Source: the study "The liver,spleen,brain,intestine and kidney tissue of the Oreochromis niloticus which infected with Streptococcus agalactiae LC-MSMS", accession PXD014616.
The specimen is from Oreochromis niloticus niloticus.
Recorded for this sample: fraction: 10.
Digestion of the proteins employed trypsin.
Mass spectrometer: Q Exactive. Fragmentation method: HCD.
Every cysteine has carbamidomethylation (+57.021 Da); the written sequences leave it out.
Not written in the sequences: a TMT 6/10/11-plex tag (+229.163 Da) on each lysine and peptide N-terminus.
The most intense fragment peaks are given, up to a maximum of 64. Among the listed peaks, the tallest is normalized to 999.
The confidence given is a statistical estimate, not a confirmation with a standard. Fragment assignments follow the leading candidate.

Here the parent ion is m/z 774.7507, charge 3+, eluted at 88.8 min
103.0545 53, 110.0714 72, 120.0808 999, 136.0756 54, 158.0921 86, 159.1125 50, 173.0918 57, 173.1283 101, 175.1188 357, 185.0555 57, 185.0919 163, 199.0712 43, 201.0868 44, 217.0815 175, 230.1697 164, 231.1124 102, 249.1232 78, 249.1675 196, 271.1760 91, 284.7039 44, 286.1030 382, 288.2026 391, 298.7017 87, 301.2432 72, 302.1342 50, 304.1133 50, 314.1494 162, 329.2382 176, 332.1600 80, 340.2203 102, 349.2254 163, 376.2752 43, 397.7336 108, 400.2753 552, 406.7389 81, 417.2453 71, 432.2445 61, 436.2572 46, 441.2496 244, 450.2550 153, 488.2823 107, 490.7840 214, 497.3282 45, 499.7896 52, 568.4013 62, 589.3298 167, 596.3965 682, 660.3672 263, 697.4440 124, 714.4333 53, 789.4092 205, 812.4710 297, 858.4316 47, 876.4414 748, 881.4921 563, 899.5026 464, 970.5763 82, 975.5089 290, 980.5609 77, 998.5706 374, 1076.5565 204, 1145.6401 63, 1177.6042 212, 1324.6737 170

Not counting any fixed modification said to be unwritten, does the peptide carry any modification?
No, none to report.

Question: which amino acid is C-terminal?
The residue is arginine (R).

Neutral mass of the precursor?
Taking the proton mass 1.00728 off the m/z and then multiplying by 3 gives 2321.230 Da.

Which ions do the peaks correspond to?
175.1188 -> y1; 288.2026 -> y2; 417.2453 -> y3; 488.2823 -> y4; 589.3298 -> y5; 660.3672 -> y6; 789.4092 -> y7; 876.4414 -> y8; 975.5089 -> y9; 1076.5565 -> y10; 1177.6042 -> y11; 1324.6737 -> y12; 329.2382 -> b1; 400.2753 -> b2; 497.3282 -> b3; 596.3965 -> b4; 697.4440 -> b5; 812.4710 -> b6; 899.5026 -> b7; 998.5706 -> b8; 1145.6401 -> b9; 158.0921 -> y1-NH3; 271.1760 -> y2-NH3; 858.4316 -> y8-H2O; 881.4921 -> b7-H2O; 980.5609 -> b8-H2O; 301.2432 -> a1; 568.4013 -> a4; 970.5763 -> a8; 173.0918 -> AT internal; 199.0712 -> TD-H2O internal; 201.0868 -> EA internal; 217.0815 -> TD internal; 231.1124 -> FT-H2O internal; 249.1232 -> FT internal; 286.1030 -> TDS-H2O internal; 302.1342 -> DSV internal; 304.1133 -> TDS internal; 120.0808 -> immonium F; 230.1697 -> cleaved tag

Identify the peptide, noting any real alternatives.
  VAPVTDSVFTTVSEATAELR (prob. 99%)

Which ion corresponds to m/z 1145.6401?
It is b9 at m/z 1145.6401: the first 9 residues (VAPVTDSVF), charge 1+.

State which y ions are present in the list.
y1, y2, y3, y4, y5, y6, y7, y8, y9, y10, y11 and y12.

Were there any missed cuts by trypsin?
No.